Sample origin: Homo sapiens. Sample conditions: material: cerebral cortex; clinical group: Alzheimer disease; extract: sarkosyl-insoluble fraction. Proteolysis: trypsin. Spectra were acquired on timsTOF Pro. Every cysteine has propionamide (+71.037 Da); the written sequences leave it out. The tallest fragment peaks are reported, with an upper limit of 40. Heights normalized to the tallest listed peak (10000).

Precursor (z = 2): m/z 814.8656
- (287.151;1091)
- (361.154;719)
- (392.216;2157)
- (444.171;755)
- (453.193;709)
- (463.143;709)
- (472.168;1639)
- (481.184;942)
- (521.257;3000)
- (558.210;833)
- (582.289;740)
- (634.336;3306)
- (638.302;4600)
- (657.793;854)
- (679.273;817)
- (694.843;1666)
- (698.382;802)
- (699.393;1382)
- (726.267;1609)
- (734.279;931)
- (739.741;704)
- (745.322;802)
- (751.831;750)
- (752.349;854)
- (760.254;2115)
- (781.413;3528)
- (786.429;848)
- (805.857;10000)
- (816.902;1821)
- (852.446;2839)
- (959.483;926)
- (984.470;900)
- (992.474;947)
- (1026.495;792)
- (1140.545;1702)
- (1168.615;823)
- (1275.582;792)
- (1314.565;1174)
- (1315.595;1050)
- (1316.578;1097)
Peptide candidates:
1. QWCNCAFLESSAK, probability 0.99
Mods: only the fixed ones
Molecular formula: C70H105N19O22S2
Intensity explained: 55%
From protein: Ras-related protein Rap-1A (RAP1A, P62834)
Position in protein: 137-149
Species: Homo sapiens
Residues the ladder does not order: Q1-W2, S10-K13
Fragment annotation:
287.151  a2
392.216  y4
463.143  int. CNC
472.168  b3-NH3
521.257  y5
634.336  y6
657.793  y11^2
760.254  b5-NH3
781.413  y7
805.857  parent-H2O^2
852.446  y8
1026.495  y9
1140.545  y10
1314.565  y11